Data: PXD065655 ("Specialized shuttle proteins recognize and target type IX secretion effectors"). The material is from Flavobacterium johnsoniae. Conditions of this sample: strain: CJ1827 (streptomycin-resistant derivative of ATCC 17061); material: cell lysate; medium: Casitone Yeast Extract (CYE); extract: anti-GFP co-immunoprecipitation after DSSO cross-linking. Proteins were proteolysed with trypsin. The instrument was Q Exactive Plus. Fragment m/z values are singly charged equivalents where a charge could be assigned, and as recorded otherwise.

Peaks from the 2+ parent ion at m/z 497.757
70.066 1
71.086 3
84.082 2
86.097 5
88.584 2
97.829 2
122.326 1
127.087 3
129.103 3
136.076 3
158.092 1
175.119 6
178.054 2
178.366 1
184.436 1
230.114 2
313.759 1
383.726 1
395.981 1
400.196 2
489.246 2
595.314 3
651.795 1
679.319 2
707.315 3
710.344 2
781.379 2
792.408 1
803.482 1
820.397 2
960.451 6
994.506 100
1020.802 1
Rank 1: (+57.02)-RADGSYIR [0.80]
Fragment ions: 86.097 Imm-L/I | 136.076 Imm-Y | 158.092 y1-NH3 | 175.119 y1 | 400.196 b3 | 489.246 precursor-NH3^2 | 595.314 y5 | 679.319 a6 | 707.315 b6 | 710.344 y6 | 781.379 y7 | 820.397 b7 | 994.506 precursor